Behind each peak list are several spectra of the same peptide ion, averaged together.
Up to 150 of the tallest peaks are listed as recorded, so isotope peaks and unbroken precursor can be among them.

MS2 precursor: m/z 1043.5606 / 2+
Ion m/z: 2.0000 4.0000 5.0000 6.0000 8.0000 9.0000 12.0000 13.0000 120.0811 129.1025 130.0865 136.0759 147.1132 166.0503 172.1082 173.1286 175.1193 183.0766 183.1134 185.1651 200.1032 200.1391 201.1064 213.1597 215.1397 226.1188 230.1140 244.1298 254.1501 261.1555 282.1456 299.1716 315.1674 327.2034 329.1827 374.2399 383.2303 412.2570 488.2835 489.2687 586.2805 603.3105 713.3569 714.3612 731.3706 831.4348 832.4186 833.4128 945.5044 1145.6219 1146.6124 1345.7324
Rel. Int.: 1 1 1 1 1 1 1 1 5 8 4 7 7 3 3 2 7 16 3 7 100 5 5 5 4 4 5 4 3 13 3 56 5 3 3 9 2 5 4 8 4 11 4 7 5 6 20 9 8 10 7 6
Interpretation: AQVINTNSLSLITQNN[Deamidated]INK
ID confidence: weak, 50%
Alternatives: AQVINTNSLSLITQN[Deamidated]NINK (weak, 45%)
Same sequence; the site is what is uncertain.
Ions assigned, taking the likeliest candidate:
y1: 147.1132
y2: 261.1555
y3: 374.2399
y4: 489.2687
y5: 603.3105
y6: 731.3706
y7: 832.4186
y8: 945.5044
y10: 1145.6219
y12: 1345.7324
b2: 200.1032
b3: 299.1716
b4: 412.2570
y1-18: 129.1025
y1-17: 130.0865
y2-17: 244.1298
y5-17: 586.2805
b2-17: 183.0766
b3-17: 282.1456
a2: 172.1082
int(VI-28): 185.1651
int(VI): 213.1597
int(IT): 215.1397
int(TQ): 230.1140
int(NSL): 315.1674
int(VIN): 327.2034
int(INT): 329.1827
b2 isotope: 201.1064
y7 isotope: 833.4128
y10 isotope: 1146.6124

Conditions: The sample originates from Escherichia coli. How were the ions fragmented? By HCD.